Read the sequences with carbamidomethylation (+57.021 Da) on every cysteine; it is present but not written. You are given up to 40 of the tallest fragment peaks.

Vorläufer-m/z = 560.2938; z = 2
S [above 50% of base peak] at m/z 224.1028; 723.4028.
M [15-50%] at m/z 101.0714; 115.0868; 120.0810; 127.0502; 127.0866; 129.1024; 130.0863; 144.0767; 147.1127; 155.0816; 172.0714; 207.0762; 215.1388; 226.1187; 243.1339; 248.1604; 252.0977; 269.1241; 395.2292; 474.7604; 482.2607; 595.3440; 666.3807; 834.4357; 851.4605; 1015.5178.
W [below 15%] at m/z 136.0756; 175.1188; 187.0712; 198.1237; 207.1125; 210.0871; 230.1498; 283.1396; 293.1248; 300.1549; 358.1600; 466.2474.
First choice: NGPQGALSFTK
P(correct): 0.99
Monoisotopic mass: 1118.5720 Da | Precursor mass error: +0.9 ppm | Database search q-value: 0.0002 | Measured neutral mass: 1118.573 Da | Residues whose order the peaks leave open: N1-G2
Marked peaks:
  147.1127 y1
  248.1604 y2
  395.2292 y3
  482.2607 y4
  595.3440 y5
  666.3807 y6
  723.4028 y7
  851.4605 y8
  474.7604 y9++
  172.0714 b2
  269.1241 b3
  129.1024 y1-H2O
  130.0863 y1-NH3
  230.1498 y2-H2O
  834.4357 y8-NH3
  466.2474 y9-NH3++
  252.0977 b3-NH3
  144.0767 a2
  127.0866 int(GP-CO)
  155.0816 int(GP)
  198.1237 int(PQ-CO)
  226.1187 int(PQ)
  283.1396 int(GPQ)
  101.0714 Imm-Q
  120.0810 Imm-F

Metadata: Sample species: Synechococcus elongatus PCC 7942 = FACHB-805. The sample: strain: PCC 7942; material: isolated thylakoid membranes; genotype: wild type; medium: BG11; treatment: growth light (40 µmol photons m-2 s-1); time: 14 days. Proteins were subjected to digestion with trypsin. The instrument used was Q Exactive.